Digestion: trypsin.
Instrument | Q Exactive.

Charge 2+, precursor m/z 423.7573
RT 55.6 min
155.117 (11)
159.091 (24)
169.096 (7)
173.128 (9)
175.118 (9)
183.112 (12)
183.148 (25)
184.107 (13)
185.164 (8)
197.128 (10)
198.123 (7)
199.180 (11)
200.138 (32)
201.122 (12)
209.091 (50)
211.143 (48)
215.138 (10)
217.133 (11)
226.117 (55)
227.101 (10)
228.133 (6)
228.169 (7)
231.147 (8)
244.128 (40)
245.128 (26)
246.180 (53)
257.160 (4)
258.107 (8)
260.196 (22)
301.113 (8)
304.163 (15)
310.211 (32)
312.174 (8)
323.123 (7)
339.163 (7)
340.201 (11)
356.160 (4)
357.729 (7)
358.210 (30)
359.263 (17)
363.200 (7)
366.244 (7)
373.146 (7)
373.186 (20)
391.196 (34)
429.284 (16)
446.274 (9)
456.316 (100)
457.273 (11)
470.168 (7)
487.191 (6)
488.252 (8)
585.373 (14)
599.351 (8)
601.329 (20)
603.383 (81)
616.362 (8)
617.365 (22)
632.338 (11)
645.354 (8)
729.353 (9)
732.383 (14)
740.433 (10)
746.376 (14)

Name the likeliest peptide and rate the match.
- DKFPLVK (prob. 95%)

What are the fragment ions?
m/z 246.180: y2
m/z 359.263: y3
m/z 456.316: y4
m/z 603.383: y5
m/z 366.244: y6 2+
m/z 244.128: b2
m/z 391.196: b3
m/z 488.252: b4
m/z 601.329: b5
m/z 228.169: y2-H2O
m/z 357.729: y6-NH3 2+
m/z 226.117: b2-H2O
m/z 227.101: b2-NH3
m/z 373.186: b3-H2O
m/z 363.200: a3
m/z 183.148: internal PL-CO
m/z 211.143: internal PL
m/z 217.133: internal FP-CO
m/z 245.128: internal FP
m/z 310.211: internal PLV
m/z 358.210: internal FPL